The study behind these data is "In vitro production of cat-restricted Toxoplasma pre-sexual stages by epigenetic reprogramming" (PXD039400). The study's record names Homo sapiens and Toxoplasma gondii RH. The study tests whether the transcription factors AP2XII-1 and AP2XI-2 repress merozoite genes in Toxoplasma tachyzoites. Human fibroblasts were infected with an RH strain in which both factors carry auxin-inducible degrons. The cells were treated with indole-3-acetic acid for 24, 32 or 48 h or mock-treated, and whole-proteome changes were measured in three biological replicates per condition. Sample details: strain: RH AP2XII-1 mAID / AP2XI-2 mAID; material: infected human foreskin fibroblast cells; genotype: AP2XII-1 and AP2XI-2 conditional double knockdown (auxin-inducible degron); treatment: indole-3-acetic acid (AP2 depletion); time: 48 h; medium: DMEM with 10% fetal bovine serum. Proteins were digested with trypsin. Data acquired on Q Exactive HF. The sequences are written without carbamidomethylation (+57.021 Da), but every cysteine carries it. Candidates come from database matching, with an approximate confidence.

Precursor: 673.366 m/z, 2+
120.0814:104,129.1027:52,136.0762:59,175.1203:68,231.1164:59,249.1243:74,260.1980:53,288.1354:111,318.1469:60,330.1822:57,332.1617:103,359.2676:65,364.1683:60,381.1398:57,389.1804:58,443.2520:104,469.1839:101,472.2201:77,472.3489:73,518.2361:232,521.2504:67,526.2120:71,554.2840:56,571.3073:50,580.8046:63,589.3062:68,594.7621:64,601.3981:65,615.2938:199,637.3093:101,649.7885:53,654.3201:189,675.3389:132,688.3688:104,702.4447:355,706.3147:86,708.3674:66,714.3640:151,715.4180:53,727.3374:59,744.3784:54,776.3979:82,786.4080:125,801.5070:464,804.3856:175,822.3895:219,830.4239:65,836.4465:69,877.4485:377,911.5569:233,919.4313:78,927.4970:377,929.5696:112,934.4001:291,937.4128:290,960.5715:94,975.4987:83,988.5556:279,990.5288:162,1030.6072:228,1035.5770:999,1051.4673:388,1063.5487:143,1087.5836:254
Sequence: EGETQVTEIVLK
Confidence: 0.99
Mods: none | Chemical formula: C58H100N14O22 | Theoretical neutral mass: 1344.7137 Da | Bonds covered: 8 of 11 | Measured neutral mass: 1344.717 Da | Order not fixed by the main ion series: E1-E3, L11-K12
Assignments: 129.1027 y1-H2O | 260.1980 y2 | 359.2676 y3 | 472.3489 y4 | 601.3981 y5 | 702.4447 y6 | 727.3374 b7-H2O | 801.5070 y7 | 911.5569 y8-H2O | 929.5696 y8 | 1030.6072 y9